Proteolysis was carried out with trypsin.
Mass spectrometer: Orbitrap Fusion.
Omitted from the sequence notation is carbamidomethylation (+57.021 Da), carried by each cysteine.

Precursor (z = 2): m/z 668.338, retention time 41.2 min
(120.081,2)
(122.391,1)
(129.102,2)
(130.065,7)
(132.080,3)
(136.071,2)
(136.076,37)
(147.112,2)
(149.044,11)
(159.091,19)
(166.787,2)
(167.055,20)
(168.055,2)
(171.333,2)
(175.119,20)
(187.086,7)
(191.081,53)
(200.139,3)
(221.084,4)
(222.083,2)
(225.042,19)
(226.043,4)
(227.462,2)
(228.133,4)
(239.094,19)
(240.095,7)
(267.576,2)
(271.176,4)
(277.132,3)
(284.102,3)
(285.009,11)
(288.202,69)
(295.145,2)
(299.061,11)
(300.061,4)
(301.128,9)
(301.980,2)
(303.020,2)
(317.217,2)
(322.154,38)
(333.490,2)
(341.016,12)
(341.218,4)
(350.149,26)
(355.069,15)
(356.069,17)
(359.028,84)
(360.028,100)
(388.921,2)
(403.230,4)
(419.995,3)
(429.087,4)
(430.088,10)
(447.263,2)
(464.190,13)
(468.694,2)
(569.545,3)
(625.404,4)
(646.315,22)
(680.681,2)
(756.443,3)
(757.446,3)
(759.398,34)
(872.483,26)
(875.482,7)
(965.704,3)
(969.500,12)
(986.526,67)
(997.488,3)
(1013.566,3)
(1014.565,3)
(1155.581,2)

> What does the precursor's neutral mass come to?
Computed: 1334.661 Da. Method: (m/z − 1.00728) × 2.

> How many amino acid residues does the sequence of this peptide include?
Length: 10 residues.

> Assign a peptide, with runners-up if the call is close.
#1 YWNLLNEDIR | 0.99

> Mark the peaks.
136.076 Imm-Y | 159.091 Imm-W | 175.119 y1 | 200.139 NL-CO internal | 228.133 NL internal | 271.176 y2-NH3 | 288.202 y2 | 301.128 WN internal | 322.154 a2 | 341.218 NLL internal | 350.149 b2 | 403.230 y3 | 464.190 b3 | 646.315 y5 | 759.398 y6 | 872.483 y7 | 969.500 y8-NH3 | 986.526 y8 | 1155.581 y9-NH3
Further peaks fit a co-eluting peptide: LRELLMAQGLSASALEGLK, charge 3, m/z 667.38; its peaks: 147.112 y1 | 317.217 y3 | 625.404 b5 | 756.443 b6 | 875.482 y9